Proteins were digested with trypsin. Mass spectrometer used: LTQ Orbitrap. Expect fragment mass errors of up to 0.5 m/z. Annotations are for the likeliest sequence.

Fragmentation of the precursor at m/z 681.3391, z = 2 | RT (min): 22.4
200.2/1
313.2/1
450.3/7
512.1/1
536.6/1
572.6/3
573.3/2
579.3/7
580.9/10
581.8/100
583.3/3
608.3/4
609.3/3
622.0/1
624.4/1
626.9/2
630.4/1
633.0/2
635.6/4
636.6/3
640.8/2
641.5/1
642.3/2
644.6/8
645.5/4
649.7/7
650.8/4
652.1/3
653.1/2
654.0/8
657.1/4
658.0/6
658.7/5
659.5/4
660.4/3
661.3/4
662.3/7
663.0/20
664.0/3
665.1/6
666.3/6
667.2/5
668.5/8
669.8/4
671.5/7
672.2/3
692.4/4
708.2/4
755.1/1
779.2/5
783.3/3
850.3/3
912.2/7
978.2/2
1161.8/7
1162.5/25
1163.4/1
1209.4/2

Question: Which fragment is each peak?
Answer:
m/z 450.3: y4
m/z 579.3: y5
m/z 581.8: y11++
m/z 583.3: b6
m/z 654.0: b7
m/z 708.2: y6
m/z 779.2: y7
m/z 783.3: b8
m/z 850.3: y8
m/z 912.2: b9
m/z 1162.5: y11
m/z 1163.4: y11 isotope
m/z 1209.4: b12

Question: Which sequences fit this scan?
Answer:
1) AQPSQAAEEPAEK(+6) - 99%

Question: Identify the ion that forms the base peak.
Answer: Identity of m/z 581.8: y11++ - the last 11 residues (PSQAAEEPAEK), charge 2+.